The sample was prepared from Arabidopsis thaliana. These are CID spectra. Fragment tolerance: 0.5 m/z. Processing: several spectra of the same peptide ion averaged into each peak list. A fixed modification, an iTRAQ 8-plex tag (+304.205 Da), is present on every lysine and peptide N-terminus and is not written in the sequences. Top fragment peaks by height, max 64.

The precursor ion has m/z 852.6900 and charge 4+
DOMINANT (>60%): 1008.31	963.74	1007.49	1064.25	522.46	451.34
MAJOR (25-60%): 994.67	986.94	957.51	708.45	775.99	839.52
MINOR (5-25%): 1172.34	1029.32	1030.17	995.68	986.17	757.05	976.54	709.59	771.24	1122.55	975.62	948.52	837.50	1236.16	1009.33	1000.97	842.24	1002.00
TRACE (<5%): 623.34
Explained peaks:
ion	m/z
y1	451.34
y2	522.46
y3	708.45
y6	994.67
y8	1122.55
b15(2+)	1007.49
b19(2+)	1172.34
b21(2+)	1236.16
y6-H2O	976.54
y3 isotope	709.59
y6 isotope	995.68
First choice: SGPFGQIFRPDNFVFGQSGAGNN[Deamidated]WAK, weak, 55%; else SGPFGQIFRPDNFVFGQSGAGN[Deamidated]NWAK, very weak, 25%; else SGPFGQIFRPDNFVFGQ[Deamidated]SGAGNNWAK, very weak, 5%; else something unlisted, very weak, 15%
The site of the modification is ambiguous.